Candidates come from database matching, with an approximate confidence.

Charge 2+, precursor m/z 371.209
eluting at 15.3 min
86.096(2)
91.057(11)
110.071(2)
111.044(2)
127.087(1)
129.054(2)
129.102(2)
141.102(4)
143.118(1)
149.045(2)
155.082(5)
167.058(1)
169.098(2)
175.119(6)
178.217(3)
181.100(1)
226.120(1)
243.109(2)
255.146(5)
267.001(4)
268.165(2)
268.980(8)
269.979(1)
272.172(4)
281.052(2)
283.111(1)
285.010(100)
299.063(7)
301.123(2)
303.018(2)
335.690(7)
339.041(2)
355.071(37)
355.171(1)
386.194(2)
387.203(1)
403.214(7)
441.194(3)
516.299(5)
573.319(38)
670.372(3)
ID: APGIMPR
Chance of being right: 0.99
Calculated monoisotopic mass: 740.4003 Da
Share of listed intensity explained: 29%
Bond coverage: 6 of 6
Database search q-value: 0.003
Source protein: Uncharacterized protein (I4F81_010842, A0ACC3CDJ7)
Precursor neutral mass: 740.403 Da
Fragment matches:
86.096(2) "imm. L/I"
91.057(11) "n/a"
110.071(2) "n/a"
111.044(2) "n/a"
127.087(1) "n/a"
129.054(2) "n/a"
129.102(2) "n/a"
141.102(4) "a2"
143.118(1) "n/a"
149.045(2) "n/a"
155.082(5) "n/a"
167.058(1) "n/a"
169.098(2) "b2"
175.119(6) "y1"
178.217(3) "n/a"
181.100(1) "n/a"
226.120(1) "b3"
243.109(2) "n/a"
255.146(5) "y2-NH3"
267.001(4) "n/a"
268.165(2) "internal-PGI"
268.980(8) "n/a"
269.979(1) "n/a"
272.172(4) "y2"
281.052(2) "n/a"
283.111(1) "n/a"
285.010(100) "n/a"
299.063(7) "n/a"
301.123(2) "n/a"
303.018(2) "n/a"
335.690(7) "y6²⁺"
339.041(2) "n/a"
355.071(37) "n/a"
355.171(1) "n/a"
386.194(2) "n/a"
387.203(1) "n/a"
403.214(7) "y3"
441.194(3) "n/a"
516.299(5) "y4"
573.319(38) "y5"
670.372(3) "y6"

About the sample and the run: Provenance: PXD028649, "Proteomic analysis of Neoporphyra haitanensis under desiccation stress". Material from Pyropia haitanensis was analysed. The sample: material: thalli; treatment: desiccation to 5% relative water content. Digestion: trypsin. The instrument in this experiment was Orbitrap Fusion Lumos; ions were fragmented by HCD.